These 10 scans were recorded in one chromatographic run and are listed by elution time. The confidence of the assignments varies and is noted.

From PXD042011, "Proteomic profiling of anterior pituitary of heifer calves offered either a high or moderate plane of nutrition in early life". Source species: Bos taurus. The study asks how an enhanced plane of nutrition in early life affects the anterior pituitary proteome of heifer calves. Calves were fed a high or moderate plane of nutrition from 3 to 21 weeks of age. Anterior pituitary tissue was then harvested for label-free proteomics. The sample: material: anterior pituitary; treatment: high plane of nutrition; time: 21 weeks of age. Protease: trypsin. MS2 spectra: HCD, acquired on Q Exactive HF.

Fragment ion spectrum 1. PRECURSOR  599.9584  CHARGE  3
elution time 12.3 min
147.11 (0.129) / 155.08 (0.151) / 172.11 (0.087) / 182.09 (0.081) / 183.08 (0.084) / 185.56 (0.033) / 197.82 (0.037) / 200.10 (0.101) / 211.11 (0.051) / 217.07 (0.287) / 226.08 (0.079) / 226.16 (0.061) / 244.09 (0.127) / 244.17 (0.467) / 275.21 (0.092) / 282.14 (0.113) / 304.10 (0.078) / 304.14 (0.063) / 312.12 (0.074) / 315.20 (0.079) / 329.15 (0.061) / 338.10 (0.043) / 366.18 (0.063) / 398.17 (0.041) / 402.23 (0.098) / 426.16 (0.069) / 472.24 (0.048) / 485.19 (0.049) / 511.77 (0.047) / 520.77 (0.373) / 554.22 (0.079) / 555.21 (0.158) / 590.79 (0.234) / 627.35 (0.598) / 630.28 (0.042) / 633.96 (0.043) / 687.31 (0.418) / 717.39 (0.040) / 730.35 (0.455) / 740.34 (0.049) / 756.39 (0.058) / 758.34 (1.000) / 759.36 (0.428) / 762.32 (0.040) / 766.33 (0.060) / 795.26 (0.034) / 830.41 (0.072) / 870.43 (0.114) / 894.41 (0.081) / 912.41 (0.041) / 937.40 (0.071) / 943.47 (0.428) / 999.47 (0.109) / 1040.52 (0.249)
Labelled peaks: y1 147.11 | y2 275.21 | int. PAP[+15.9949] 282.14 | y8^2 472.24 | y9-H2O^2 511.77 | y9^2 520.77 | b6 630.28 | b7 687.31 | a8 730.35 | b8-H2O 740.34 | b8 758.34 | y8 943.47 | y9 1040.52
Interpretation: REAGSEGAPPAP[+15.9949]EEEKK
ID confidence: long shot, 20%
Other candidates: REAGSEGAPP[+15.9949]APEEEKK (long shot, 20%)

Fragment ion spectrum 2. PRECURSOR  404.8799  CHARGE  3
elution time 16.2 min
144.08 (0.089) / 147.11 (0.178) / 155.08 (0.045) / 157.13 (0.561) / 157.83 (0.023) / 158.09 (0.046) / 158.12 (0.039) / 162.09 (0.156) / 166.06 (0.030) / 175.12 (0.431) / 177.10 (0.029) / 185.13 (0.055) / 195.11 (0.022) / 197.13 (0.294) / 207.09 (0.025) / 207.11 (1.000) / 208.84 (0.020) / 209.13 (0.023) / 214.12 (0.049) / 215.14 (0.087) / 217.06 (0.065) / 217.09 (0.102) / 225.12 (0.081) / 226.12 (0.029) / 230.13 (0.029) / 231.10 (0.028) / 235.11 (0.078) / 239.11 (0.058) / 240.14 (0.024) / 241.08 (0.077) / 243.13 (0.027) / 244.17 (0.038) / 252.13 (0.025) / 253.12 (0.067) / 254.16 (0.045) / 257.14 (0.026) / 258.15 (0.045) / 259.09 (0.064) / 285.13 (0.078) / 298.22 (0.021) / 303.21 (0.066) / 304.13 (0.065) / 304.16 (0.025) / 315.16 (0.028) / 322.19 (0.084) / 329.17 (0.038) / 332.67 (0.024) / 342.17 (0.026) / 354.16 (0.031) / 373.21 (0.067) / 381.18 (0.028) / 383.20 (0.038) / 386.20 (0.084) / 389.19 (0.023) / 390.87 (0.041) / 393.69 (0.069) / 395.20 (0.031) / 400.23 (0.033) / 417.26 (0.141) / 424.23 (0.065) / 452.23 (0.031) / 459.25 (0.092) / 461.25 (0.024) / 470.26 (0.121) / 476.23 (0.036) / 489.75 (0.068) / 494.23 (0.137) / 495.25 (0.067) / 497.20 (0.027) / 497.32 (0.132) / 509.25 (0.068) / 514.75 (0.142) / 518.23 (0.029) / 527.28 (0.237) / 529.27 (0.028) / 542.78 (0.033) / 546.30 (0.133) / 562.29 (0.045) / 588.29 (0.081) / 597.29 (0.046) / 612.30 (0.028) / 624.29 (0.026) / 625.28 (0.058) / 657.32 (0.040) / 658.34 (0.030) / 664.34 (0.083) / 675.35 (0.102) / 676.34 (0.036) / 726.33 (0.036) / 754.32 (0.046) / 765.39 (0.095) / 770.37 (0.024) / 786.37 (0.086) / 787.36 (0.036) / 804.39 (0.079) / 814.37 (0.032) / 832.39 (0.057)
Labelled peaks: nothing assigned
Interpretation: not identified

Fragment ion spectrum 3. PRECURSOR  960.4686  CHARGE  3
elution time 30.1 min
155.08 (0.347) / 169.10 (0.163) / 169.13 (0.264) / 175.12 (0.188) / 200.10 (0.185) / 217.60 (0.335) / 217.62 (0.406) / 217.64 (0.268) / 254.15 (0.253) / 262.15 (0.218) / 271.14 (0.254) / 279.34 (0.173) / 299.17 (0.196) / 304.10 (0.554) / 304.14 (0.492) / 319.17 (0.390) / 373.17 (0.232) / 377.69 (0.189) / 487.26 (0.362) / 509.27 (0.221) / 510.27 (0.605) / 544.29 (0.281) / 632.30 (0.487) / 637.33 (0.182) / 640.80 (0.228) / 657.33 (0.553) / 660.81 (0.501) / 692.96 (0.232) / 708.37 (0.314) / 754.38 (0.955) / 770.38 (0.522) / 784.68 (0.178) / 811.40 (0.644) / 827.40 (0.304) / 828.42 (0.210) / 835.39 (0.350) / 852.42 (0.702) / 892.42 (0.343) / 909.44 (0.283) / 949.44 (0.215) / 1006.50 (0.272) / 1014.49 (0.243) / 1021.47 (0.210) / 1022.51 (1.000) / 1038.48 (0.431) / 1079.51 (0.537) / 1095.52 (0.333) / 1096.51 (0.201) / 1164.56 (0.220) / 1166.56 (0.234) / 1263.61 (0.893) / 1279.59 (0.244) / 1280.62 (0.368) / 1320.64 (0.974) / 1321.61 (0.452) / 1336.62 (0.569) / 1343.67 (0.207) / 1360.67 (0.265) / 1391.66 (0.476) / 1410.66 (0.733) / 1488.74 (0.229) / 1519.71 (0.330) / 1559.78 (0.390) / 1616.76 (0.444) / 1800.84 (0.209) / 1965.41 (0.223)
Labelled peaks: b2 155.08 | int. PA 169.10 | y1 175.12 | int. GAA 200.10 | int. VGP 254.15 | y2 262.15 | y3 319.17 | y8^2 377.69 | y5 487.26 | int. PTGPVG 509.27 | y6 544.29 | y14^2 632.30 | y7 657.33 | y15^2 660.81 | y8 754.38 | y9 811.40 | b9-NH3 835.39 | b9 852.42 | b10-NH3 892.42 | b10 909.44 | b11 1006.50 | y24^2 1014.49 | y11 1022.51 | y12 1079.51 | b13 1164.56 | y13 1166.56 | y14 1263.61 | y15 1320.64 | b15-NH3 1343.67 | b15 1360.67 | y16 1391.66 | b17 1488.74 | y18 1519.71 | b18 1559.78
Interpretation: GPKGENGP[+15.9949]VGPTGPVGAAGPSGPNGPP[+15.9949]GPAGSR
ID confidence: toss-up, 45%
Other candidates: GP[+15.9949]KGENGPVGPTGPVGAAGPSGPNGPP[+15.9949]GPAGSR (long shot, 20%)

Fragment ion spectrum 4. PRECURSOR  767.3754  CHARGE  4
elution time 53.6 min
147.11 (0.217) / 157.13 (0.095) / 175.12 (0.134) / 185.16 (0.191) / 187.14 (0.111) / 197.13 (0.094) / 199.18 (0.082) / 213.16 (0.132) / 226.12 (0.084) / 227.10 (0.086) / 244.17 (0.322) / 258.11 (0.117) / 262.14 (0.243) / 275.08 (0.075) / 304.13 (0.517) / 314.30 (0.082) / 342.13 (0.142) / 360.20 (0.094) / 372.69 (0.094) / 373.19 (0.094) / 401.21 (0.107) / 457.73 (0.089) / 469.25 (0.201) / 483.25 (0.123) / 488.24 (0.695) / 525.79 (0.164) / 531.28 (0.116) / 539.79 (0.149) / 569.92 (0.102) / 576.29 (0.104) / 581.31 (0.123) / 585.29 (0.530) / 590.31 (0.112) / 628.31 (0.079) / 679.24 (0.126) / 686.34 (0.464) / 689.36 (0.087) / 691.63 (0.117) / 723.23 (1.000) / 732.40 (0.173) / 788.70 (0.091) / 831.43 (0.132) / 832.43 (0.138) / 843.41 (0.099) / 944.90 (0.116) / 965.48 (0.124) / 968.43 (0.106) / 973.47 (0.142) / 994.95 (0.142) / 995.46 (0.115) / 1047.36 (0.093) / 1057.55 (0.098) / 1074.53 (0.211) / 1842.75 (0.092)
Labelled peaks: y1 147.11 | y2 262.14 | int. PED 342.13 | b9^3 360.20 | b6-NH3^2 372.69 | b7-NH3^2 401.21 | b8^2 483.25 | y4 488.24 | b9-NH3^2 531.28 | b9^2 539.79 | b4 576.29 | b10-H2O^2 581.31 | b10^2 590.31 | y6 686.34 | y15^2 843.41 | b8 965.48 | y9 973.47 | y18^2 994.95 | y10 1074.53
Interpretation: [+57.0215]-RYAQGKGFITMALNSC[+57.0215]HTSSLPTPEDK
ID confidence: long shot, 15%
Other candidates: RYAQGK[+57.0215]GFITMALNSC[+57.0215]HTSSLPTPEDK (long shot, 15%)

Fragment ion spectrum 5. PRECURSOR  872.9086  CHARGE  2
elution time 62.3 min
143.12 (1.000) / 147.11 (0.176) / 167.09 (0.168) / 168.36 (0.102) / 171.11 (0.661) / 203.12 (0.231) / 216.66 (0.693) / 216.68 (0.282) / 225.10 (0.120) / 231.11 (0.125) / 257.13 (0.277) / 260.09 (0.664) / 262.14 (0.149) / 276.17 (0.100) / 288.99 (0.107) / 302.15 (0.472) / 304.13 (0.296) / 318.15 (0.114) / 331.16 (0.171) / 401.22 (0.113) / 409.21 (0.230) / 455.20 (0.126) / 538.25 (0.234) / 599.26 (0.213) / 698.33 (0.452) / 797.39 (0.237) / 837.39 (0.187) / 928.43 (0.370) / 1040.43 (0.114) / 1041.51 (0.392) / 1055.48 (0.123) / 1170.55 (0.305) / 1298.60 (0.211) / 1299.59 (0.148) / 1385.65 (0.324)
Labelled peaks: b3 260.09 | y2 276.17 | y4 599.26 | y5 698.33 | y6 797.39 | y7 928.43 | y8 1041.51 | y9 1170.55 | y10 1298.60 | y11 1385.65
Interpretation: SGDVSQELMVVC[+57.0215]YTR via the M+1 peak
ID confidence: near certain, 99%
Other candidates: none found

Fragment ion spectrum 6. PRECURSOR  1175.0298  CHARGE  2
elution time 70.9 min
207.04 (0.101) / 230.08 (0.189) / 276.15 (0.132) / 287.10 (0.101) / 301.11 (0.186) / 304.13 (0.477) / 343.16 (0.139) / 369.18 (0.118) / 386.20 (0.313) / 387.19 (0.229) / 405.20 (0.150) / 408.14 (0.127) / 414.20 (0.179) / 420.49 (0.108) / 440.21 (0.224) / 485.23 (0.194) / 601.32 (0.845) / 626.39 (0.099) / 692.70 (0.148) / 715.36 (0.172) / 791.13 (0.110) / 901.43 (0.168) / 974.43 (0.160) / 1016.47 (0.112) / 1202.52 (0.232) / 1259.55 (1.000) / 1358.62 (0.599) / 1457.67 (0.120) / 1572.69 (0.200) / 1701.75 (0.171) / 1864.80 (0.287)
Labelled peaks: int. N[+0.9840]N 230.08 | y2 276.15 | b3 301.11 | a4 386.20 | y3-H2O 387.19 | y3 405.20 | int. YED 408.14 | b4 414.20 | int. NPVE 440.21 | b5 485.23 | y5 601.32 | y6 715.36 | y7 901.43 | b9-NH3 974.43 | y8 1016.47 | y10 1202.52 | y11 1259.55 | y12 1358.62 | y13 1457.67 | y14 1572.69 | y15 1701.75 | y16 1864.80
Interpretation: AN[+0.9840]NIAYEDVVGGEDWNPVEEK
ID confidence: toss-up, 55%
Other candidates: ANN[+0.9840]IAYEDVVGGEDWNPVEEK (toss-up, 40%)

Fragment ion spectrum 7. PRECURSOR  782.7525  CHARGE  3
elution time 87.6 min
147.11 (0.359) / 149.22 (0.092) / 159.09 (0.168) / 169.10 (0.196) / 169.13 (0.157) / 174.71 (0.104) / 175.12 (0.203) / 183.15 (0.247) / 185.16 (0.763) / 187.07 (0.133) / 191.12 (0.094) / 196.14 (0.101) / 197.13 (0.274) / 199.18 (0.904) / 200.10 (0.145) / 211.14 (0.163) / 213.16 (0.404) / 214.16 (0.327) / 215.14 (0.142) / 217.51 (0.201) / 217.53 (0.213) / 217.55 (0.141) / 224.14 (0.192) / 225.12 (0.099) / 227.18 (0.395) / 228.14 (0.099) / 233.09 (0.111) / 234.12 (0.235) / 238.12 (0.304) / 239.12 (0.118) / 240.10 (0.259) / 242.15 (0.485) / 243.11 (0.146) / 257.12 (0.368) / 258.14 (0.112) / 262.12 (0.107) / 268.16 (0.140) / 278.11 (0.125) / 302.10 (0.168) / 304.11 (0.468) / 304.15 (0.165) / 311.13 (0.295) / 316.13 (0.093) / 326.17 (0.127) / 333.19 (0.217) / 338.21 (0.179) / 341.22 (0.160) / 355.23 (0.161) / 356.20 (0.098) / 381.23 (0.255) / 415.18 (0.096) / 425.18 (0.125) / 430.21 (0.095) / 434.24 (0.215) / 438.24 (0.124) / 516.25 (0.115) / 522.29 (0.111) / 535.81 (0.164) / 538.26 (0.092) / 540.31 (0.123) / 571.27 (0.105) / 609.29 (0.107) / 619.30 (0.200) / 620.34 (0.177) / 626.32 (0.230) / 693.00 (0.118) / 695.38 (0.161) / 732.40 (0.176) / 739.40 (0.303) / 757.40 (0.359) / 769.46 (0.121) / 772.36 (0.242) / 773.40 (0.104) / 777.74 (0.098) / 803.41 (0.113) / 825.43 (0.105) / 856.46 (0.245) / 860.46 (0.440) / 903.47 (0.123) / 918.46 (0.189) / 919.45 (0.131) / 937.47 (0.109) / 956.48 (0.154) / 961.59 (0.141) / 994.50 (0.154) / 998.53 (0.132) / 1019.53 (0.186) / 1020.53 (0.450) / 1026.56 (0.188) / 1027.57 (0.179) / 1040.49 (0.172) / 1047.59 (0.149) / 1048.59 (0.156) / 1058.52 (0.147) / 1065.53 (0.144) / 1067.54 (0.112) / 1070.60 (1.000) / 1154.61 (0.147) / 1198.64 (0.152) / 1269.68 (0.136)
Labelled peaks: y1 147.11 | imm W 159.09 | a2 185.16 | b2 213.16 | y2 333.19 | b3 341.22 | int. FNY 425.18 | y3 434.24 | b5 540.31 | y5 620.34 | y11-NH3^2 626.32 | y6-H2O 739.40 | y6 757.40 | y7 856.46 | y15^2 903.47 | y17-NH3^2 994.50 | b18-NH3^2 998.53 | y9 1026.56 | y18-NH3^2 1058.52 | y10 1154.61
Interpretation: VLQQAFNYLNQGIVHSVTWK via the M+1 peak
ID confidence: near certain, 98%
Other candidates: none found

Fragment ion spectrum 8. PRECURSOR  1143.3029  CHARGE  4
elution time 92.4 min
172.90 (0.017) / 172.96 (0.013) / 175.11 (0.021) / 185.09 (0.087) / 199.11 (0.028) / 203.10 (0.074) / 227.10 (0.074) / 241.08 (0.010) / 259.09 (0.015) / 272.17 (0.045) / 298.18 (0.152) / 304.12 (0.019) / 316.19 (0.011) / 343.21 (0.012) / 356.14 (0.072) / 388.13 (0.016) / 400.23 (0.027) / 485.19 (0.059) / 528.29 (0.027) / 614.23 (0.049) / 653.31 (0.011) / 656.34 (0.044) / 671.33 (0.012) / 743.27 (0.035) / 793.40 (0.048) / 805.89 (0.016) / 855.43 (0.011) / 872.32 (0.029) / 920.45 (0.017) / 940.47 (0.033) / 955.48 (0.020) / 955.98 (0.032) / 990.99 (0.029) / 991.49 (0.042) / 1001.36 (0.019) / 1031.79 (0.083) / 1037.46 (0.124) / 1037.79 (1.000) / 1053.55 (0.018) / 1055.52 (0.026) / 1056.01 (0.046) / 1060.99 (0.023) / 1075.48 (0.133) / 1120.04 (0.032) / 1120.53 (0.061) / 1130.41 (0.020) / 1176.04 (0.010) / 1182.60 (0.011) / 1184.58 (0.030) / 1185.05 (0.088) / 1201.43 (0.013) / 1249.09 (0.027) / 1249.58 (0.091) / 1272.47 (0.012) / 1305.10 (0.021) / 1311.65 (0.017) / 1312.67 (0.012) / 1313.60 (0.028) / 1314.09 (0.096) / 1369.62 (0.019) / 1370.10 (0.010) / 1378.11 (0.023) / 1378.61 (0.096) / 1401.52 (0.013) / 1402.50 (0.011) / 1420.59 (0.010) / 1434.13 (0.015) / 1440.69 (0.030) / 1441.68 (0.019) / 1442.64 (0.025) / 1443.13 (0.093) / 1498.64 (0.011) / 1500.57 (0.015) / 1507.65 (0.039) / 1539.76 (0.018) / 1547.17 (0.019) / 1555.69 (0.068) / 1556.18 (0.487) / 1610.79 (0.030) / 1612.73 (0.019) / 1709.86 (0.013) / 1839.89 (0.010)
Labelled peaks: b14^2 855.43 | b17^2 991.49 | b18^2 1056.01 | b19^2 1120.53 | b20-H2O^2 1176.04 | b20^2 1185.05 | b21^2 1249.58 | b22-H2O^2 1305.10 | b22^2 1314.09 | b23-H2O^2 1369.62 | b23-NH3^2 1370.10 | b23^2 1378.61 | b24-NH3^2 1434.13 | b12 1440.69 | b24^2 1442.64 | b14 1709.86
Interpretation: SAVIPDYM[+15.9949]RDLYRLQSGEEEEEEQIQGIGLEYPERPASR via the M+1 peak
ID confidence: toss-up, 50%
Other candidates: SAVIP[+15.9949]DYMRDLYRLQSGEEEEEEQIQGIGLEYPERPASR via the M+1 peak (long shot, 35%)

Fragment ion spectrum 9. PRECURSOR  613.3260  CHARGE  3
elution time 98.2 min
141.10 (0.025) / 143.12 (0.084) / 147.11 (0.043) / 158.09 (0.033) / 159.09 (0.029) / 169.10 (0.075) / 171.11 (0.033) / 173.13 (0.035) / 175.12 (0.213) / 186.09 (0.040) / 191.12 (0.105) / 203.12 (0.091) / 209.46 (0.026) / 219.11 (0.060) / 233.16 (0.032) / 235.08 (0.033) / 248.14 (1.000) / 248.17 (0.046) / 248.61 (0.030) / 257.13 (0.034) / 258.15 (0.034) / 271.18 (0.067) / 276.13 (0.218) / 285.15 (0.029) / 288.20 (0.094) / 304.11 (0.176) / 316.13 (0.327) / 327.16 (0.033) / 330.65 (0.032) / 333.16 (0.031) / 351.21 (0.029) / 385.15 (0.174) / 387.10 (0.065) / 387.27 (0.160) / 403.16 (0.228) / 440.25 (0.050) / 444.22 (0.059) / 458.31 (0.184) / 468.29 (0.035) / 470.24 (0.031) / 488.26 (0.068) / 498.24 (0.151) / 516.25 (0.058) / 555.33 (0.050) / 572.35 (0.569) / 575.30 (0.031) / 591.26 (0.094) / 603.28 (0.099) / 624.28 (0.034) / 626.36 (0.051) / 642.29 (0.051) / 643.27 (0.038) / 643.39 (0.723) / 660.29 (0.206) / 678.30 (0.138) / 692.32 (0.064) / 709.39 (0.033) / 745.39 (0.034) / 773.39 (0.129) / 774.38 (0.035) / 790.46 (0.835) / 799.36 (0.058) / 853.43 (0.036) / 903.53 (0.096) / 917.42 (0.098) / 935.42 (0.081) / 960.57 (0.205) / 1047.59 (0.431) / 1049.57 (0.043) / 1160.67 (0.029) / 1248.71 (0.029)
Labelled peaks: int. PA-CO 141.10 | int. GL-CO 143.12 | y1-NH3 158.09 | int. PA 169.10 | int. GL 171.11 | y1 175.12 | int. AN 186.09 | int. FA-CO 191.12 | int. FA 219.11 | int. M[+15.9949]S 235.08 | a2 248.14 | int. ANA 257.13 | int. LSG 258.15 | y2-NH3 271.18 | b2 276.13 | int. NAV 285.15 | y2 288.20 | int. PAM[+15.9949] 316.13 | int. FAN 333.16 | y3 387.27 | int. PAM[+15.9949]S 403.16 | b4 444.22 | y4 458.31 | y5-NH3 555.33 | y5 572.35 | b5 591.26 | int. PAM[+15.9949]SLS 603.28 | y6-NH3 626.36 | y6 643.39 | b6-H2O 660.29 | b6 678.30 | y7 790.46 | y8 903.53 | b9-H2O 917.42 | b9 935.42 | y9 960.57 | y10 1047.59 | y11 1160.67
Interpretation: [+57.0215]-AFPAM[+15.9949]SLSGLFANAVLR
ID confidence: likely, 70%
Other candidates: none found

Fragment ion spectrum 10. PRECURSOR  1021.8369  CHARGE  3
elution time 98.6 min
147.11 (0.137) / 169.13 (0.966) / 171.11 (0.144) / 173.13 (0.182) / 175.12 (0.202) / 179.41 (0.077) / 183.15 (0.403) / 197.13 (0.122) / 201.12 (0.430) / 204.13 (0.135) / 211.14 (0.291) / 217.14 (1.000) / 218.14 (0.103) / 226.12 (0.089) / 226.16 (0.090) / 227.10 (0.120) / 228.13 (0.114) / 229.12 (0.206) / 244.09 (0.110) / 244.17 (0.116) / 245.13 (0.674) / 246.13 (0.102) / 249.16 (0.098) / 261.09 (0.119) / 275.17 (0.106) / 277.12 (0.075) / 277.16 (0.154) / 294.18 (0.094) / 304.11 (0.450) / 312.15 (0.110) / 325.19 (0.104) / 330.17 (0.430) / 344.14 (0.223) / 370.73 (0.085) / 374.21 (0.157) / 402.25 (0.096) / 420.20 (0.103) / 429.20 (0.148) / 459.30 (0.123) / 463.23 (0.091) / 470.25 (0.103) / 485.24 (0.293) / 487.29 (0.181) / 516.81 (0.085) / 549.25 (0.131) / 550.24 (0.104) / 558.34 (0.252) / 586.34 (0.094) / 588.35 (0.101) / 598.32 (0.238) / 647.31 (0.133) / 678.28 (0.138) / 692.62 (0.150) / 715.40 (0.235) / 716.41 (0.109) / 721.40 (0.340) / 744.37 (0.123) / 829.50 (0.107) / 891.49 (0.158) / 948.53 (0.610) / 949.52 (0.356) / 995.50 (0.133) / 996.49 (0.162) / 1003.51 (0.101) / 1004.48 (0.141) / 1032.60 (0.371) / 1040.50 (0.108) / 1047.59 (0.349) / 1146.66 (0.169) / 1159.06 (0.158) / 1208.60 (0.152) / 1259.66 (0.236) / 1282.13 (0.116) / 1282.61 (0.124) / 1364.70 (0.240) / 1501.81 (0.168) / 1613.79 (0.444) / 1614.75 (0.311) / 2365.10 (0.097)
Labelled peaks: y1 147.11 | y2 204.13 | y3 275.17 | a3 330.17 | b4 429.20 | y5 463.23 | b6 647.31 | b20^2 1159.06 | b21^2 1208.60 | y23^2 1282.13
Interpretation: EDLAAFVEELDKVEAQEREDVLAGMAGK via the M+1 peak
ID confidence: likely, 80%
Other candidates: none found